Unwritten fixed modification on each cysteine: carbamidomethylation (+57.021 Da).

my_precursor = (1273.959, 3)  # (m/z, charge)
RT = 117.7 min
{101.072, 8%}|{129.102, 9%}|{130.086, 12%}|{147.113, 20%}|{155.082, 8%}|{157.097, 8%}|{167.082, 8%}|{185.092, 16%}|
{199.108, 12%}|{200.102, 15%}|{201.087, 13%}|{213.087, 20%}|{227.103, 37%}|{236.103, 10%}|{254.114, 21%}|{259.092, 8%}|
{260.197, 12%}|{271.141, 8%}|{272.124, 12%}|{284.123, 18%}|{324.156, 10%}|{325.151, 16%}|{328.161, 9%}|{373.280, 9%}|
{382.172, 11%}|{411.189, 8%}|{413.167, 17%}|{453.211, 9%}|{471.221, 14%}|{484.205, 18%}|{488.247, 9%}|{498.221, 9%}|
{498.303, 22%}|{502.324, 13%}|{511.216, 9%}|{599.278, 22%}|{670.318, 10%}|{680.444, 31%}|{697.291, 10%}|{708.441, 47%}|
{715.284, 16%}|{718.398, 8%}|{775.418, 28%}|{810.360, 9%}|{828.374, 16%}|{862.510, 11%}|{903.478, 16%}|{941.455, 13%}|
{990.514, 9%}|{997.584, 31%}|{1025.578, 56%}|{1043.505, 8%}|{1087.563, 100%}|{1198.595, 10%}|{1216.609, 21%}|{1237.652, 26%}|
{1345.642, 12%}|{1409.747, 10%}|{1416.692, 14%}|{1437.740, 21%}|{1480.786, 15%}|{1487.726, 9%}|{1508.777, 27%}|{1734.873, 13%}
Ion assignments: y11 (1087.563), b9 (1025.578), b6 (708.441), int PE (227.103), a6 (680.444), a9 (997.584), y7 (775.418), b14 (1508.777), b11 (1237.652), b4 (498.303), y12 (1216.609), b13 (1437.740), int AEA-H2O (254.114), int PD (213.087), y1 (147.113), int PDA (284.123), int PDAEA (484.205), int PDAE (413.167), y9 (903.478), int PS (185.092), a14 (1480.786), int AQ (200.102), y14 (1416.692), int PSSAGA (471.221), int AE (201.087), y4 (502.324), b16 (1734.873), y2 (260.197), y13 (1345.642), int AEA (272.124), y1-NH3 (130.086), int PE-CO (199.108), b8 (862.510), y12-H2O (1198.595), int PEP (324.156), a13 (1409.747), y10 (990.514), y15 (1487.726), int AGAQ (328.161), int PEPSS (498.221), y3 (373.280), y1-H2O (129.102), int PS-H2O (167.082), int PS-CO (157.097), int PG (155.082), int AQA (271.141), y6 (718.398), int EE (259.092), y22++ (1043.505), int PEPS (411.189), immonium Q (101.072)
What it could be:
  IVERPLPGYPDAEAPEPSSAGAQAAEEPSGAGSEELIK (0.99)
Molecular formula: C165H259N43O61 | Calculated monoisotopic mass: 3818.8487 Da | From protein: Caveolae-associated protein 1 (CAVIN1, Q6NZI2) | Protein positions: 8-45 | Precursor neutral mass: 3818.855 Da | Order not shown by the fragments: I1-R4, P5-L6, P7-G8, P10-D11, A12-E13, P15-E16, P17-Q23, G30-A31, S33-E34

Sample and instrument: The origin of the sample is Homo sapiens. Conditions of this sample: strain: HUVEC (primary human umbilical vein endothelial cells); material: endothelial cells; extract: cytoplasmic protein fraction; treatment: untreated control; method: Q Exactive, data-dependent acquisition, label-free. Fragmentation technique: HCD.